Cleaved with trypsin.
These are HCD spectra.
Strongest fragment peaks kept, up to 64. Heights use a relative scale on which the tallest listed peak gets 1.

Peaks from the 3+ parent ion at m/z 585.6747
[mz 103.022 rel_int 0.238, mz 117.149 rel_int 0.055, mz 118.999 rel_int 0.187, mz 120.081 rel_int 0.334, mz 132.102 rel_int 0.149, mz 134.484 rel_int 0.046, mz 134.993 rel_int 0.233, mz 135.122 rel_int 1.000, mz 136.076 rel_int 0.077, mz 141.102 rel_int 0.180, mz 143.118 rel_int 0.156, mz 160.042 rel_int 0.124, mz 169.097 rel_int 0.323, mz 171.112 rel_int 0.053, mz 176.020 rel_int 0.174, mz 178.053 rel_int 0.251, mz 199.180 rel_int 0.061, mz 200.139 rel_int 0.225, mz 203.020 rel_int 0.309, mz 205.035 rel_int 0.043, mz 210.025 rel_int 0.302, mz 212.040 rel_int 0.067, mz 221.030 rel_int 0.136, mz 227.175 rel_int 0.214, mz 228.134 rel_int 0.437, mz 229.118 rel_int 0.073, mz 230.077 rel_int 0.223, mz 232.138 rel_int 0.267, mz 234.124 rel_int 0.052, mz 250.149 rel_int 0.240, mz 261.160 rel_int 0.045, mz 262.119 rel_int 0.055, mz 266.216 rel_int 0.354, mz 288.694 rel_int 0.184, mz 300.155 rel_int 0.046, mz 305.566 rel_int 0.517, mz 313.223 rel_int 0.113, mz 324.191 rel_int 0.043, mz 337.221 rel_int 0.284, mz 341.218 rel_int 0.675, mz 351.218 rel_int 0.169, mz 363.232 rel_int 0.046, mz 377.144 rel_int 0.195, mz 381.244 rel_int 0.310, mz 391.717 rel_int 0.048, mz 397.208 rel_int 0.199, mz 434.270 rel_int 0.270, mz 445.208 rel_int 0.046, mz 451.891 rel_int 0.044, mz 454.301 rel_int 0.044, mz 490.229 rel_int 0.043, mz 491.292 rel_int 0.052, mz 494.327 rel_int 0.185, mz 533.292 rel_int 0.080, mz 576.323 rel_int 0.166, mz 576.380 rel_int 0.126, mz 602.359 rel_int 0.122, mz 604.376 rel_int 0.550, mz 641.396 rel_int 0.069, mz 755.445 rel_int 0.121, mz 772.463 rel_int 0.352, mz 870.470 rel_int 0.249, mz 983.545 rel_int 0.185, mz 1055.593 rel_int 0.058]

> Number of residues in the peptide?
A total of 16 residues.

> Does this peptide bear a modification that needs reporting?
Yes. To be listed: a heavy SILAC label on K3 and a heavy SILAC label on K15.

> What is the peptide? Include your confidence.
1. GLK[+6.0201]EGIPALDNFLDK[+6.0201]L - 99%

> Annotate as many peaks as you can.
132.102 is y1, 266.216 is y2, 381.244 is y3, 494.327 is y4, 641.396 is y5, 755.445 is y6, 870.470 is y7, 983.545 is y8, 576.323 is y10(2+), 171.112 is b2, 434.270 is b4, 491.292 is b5, 604.376 is b6, 351.218 is b7(2+), 772.463 is b8, 363.232 is y3-18, 143.118 is a2, 576.380 is a6, 300.155 is EGI internal, 377.144 is DNF internal, 397.208 is EGIP internal, 490.229 is LDNF internal, 120.081 is imm F

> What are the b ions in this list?
b2, b4, b5, b6, b7 and b8.